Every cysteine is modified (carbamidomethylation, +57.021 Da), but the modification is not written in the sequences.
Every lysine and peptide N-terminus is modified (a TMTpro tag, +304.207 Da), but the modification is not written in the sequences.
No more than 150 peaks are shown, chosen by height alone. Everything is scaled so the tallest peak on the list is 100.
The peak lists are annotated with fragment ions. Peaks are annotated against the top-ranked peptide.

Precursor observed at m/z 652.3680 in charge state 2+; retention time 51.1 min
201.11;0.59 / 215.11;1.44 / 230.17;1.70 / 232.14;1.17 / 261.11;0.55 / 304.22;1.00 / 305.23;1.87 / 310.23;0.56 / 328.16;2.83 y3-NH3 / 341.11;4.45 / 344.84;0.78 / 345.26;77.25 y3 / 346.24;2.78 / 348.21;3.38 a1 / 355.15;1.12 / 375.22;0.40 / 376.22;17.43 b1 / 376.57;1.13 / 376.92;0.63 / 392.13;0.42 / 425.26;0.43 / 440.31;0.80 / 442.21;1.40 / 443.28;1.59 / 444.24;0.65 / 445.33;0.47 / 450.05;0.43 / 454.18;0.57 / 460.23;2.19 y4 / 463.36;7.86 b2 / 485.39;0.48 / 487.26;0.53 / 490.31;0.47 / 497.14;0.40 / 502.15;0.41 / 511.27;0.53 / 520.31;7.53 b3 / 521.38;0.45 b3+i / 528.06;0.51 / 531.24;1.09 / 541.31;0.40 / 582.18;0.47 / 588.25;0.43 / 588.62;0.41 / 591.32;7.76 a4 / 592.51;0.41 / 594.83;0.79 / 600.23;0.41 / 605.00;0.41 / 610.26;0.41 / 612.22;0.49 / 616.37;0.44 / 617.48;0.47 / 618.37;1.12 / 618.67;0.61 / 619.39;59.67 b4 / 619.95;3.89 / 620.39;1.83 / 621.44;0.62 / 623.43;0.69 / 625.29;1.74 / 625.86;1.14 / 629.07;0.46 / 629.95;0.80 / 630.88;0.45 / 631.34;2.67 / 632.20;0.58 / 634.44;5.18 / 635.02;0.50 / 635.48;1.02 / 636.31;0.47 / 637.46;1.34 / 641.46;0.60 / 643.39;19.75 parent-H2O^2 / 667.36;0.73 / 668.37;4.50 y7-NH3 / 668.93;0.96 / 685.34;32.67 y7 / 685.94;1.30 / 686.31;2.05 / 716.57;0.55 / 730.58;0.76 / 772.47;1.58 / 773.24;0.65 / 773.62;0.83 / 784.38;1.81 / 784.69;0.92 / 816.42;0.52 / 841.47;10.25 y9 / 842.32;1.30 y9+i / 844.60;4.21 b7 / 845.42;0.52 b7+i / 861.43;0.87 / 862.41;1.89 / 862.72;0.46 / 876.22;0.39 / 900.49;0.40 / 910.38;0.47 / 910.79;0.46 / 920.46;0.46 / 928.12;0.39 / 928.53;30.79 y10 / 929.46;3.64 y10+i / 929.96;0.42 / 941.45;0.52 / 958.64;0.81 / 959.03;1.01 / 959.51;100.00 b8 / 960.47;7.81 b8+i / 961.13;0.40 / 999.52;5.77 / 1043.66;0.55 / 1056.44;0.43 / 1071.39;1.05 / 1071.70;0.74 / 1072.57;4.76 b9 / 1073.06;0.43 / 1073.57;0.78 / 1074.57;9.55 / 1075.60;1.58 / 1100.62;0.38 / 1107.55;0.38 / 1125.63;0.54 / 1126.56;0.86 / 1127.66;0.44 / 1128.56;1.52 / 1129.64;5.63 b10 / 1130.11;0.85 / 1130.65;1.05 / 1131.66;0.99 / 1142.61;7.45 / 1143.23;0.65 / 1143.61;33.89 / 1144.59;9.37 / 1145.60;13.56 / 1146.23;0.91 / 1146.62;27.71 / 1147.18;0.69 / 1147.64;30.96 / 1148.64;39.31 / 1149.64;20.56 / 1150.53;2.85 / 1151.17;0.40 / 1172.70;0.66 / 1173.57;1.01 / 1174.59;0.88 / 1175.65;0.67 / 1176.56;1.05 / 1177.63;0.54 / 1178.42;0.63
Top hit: ASGVPGADIGR
Confidence in the match: almost certain, 99%
Competing matches: none in contention
Mods: only the fixed ones; Calculated mass: 1302.7217 Da; Bond coverage: 8 of 10; Organism: Streptomyces formicae

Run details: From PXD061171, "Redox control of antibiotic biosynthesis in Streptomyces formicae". organism=Streptomyces formicae. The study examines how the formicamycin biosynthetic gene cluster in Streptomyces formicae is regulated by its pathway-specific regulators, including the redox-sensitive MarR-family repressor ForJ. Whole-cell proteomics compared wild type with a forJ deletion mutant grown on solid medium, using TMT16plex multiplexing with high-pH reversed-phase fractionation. Experimental condition: material: whole-cell biomass; medium: SFM agar; time: 5 days growth. Protein digestion was performed with trypsin. Instrument used: Orbitrap Eclipse. Fragmentation used: CID. Fragment masses are of low resolution, good to about 0.5 m/z.